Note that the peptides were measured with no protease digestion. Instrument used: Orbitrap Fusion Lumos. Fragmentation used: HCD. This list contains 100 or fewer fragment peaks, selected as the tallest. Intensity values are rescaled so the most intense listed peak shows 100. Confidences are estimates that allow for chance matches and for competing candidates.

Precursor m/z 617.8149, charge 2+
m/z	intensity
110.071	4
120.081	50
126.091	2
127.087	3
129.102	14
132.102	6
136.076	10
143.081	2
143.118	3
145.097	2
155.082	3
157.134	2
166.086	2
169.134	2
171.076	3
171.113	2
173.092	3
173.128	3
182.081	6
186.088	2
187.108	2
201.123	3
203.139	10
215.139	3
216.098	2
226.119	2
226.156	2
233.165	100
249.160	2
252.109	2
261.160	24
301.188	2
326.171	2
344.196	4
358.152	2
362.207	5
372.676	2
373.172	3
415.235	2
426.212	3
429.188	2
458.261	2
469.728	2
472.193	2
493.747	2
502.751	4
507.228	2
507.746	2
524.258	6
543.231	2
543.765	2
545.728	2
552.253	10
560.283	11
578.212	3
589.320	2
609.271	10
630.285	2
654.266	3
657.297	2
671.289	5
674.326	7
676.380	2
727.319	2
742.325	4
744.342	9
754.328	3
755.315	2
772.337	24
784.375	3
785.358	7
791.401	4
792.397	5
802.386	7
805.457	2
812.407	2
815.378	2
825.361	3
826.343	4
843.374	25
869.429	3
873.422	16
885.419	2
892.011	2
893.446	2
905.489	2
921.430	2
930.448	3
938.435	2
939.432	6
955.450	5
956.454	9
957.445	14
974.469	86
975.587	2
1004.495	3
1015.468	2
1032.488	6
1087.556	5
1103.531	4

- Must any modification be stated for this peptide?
  None.

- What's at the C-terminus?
  Leucine or isoleucine, symbol L/I.

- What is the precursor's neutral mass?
  1233.615 Da, where the mass equals 2 times (m/z − 1.00728).

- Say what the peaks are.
  110.071 H immonium, 120.081 F immonium, 132.102 y(1), 136.076 Y immonium, 145.097 internal TA-CO, 155.082 internal TA-H2O, 173.092 internal TA, 203.139 y(2), 215.139 internal IT, 233.165 a(2), 252.109 internal NH, 261.160 b(2), 344.196 b(3)-H2O, 358.152 internal HGY, 362.207 b(3), 415.235 b(4)-H2O, 426.212 b(8)-H2O^2, 429.188 internal HGYA, 472.193 internal NHGY, 507.746 b(9)-H2O^2, 560.283 y(5), 657.297 y(6)-NH3, 674.326 y(6), 785.358 y(7)-NH3, 802.386 y(7), 812.407 b(7), 869.429 b(8), 873.422 y(8), 956.454 y(9)-H2O, 957.445 y(9)-NH3, 974.469 y(9), 1004.495 a(9), 1015.468 b(9)-NH3, 1032.488 b(9), 1087.556 y(10), 1103.531 b(10)

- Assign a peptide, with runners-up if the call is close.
  FITAQNHGYAL 99%

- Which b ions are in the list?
  b2, b3, b7, b8, b9 and b10.

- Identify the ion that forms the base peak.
  m/z: 233.165 | Ion: a(2) | Description: the first 2 residues (FI), charge 1+, minus CO

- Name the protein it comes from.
  Carbamoyl-phosphate synthase [ammonia], mitochondrial (CPS1, P31327), residues 331 to 341.

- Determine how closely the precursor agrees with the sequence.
  m/z (calc) = 617.8144; error = +0.8 ppm.